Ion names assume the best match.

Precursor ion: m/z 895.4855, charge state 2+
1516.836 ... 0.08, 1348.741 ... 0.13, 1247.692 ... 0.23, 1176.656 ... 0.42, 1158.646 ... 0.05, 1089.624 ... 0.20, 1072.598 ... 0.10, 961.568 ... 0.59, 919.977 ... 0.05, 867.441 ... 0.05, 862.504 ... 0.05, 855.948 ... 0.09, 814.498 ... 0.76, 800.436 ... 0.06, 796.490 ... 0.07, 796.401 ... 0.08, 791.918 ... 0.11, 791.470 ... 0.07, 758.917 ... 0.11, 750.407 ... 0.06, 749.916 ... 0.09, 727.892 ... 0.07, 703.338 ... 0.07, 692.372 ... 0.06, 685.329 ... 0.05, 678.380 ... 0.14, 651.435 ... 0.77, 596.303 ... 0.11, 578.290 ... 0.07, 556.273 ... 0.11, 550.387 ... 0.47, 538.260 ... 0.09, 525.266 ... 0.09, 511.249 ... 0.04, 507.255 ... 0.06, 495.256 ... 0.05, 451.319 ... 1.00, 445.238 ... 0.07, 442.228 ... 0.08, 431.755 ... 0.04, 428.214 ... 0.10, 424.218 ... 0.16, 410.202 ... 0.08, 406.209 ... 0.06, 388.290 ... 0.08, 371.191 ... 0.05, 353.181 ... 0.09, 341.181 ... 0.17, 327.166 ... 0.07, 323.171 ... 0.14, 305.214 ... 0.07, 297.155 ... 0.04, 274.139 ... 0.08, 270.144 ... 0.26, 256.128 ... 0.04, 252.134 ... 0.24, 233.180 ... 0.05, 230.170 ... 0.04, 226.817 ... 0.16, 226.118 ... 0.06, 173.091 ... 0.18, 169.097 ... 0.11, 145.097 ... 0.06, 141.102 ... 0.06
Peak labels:
y1 451.319
y3 651.435
y4 814.498
y5 961.568
y2 550.387
y7 1176.656
internal-ATP 270.144
internal-ATP-18 252.134
y8 1247.692
y6 1089.624
b2 173.091
internal-ATPA 341.181
b5-18 424.218
y9 1348.741
internal-PATASQ 556.273
y11(2+) 758.917
internal-PA 169.097
b7-18 596.303
y6-17 1072.598
internal-PATAS 428.214
b6-18 525.266
b4-18 353.181
y11-18(2+) 749.916
b3 274.139
y11 1516.836
b5 442.228
intact tag 305.214
y4-18 796.490
a2 145.097
y11-17(2+) 750.407
y12-18(2+) 800.436
internal-PA-28 141.102
b4 371.191
y7-18 1158.646
b3-18 256.128
Top candidate: TATPATASQFYTVK[TMTpro]
Posterior probability: 0.99
Competing matches: nothing close
Mods: a TMTpro tag on K14
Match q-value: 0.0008
Neutral mass: 1788.956 Da
Residues the ladder does not order: T1-A2

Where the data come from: For digestion, trypsin was used. Recorded on Orbitrap Fusion Lumos.